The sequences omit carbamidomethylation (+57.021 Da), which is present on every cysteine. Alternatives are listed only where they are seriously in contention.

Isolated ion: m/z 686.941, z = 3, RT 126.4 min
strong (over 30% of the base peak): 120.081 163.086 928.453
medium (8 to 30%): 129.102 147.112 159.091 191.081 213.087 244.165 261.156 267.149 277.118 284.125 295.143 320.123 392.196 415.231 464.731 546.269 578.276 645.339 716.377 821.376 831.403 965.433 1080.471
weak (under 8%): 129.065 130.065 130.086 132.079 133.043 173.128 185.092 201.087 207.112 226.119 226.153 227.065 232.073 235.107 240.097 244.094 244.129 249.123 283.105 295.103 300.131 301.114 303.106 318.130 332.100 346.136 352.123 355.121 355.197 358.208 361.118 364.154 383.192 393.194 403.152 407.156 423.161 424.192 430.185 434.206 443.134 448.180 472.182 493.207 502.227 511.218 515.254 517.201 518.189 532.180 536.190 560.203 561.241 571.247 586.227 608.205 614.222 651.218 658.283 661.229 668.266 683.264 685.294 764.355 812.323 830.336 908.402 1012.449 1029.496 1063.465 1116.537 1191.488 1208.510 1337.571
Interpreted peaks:
147.112  y1 +K
261.156  y2 +N
392.196  y3 +M
578.276  y4 +W
764.355  y5 +W
821.376  y6 +G
908.402  y7 +S
965.433  y8 +G
1208.510  y10 +QD
191.081  b1 +(carb)-F
320.123  b2 +E
651.218  b5 +GNC
129.102  y1-H2O
130.086  y1-NH3
244.129  y2-NH3
1191.488  y10-NH3
163.086  a1
201.087  int AE
232.073  int CA
244.094  int QD
283.105  int EGN-H2O
301.114  int EGN
332.100  int GNC
361.118  int CAE
430.185  int GWW
120.081  immonium F
133.043  immonium C(cam)
159.091  immonium W
Match: (carb)-FEGNCAEQDGSGWWMNK
Conf.: 85%
Modified residues: carbamylation on the N-terminus
Molecular formula: C87H119N25O30S2
Monoisotopic mass: 2057.7996 Da
Explained intensity: 49%
Bond coverage: 12 of 16
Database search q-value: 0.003
Taxon: Homo sapiens

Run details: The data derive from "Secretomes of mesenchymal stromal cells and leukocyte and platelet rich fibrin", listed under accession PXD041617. The material is from Homo sapiens. Cleavage enzyme: trypsin. MS2 spectra: HCD, acquired on LTQ Orbitrap Elite.